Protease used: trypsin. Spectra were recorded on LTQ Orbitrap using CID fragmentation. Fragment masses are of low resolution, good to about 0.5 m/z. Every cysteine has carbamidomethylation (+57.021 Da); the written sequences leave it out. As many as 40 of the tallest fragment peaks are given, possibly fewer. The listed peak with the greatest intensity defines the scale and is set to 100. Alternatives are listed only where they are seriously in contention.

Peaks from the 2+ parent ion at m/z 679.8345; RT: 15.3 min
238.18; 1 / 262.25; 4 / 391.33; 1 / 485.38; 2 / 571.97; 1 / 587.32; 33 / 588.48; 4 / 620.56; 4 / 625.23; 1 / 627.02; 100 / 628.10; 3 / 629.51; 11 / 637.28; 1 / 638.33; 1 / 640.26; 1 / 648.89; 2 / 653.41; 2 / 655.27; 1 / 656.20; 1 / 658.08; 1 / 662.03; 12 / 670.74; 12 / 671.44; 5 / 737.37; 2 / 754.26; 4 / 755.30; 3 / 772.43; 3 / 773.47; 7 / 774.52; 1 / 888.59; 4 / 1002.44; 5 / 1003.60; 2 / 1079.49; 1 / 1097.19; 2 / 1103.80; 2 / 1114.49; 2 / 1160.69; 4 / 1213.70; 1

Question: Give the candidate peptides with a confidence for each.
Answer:
* TPGTNDSVPVESR (prob. 0.99)

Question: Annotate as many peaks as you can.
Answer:
587.32,y_5
670.74,p-H2O++
629.51,y_12++
773.47,y_7
1002.44,y_9
754.26,b_8-H2O
888.59,y_8
262.25,y_2
620.56,y_12-H2O++
588.48,y_5 13C
1160.69,y_11
772.43,b_8
1003.60,y_9 13C
774.52,y_7 13C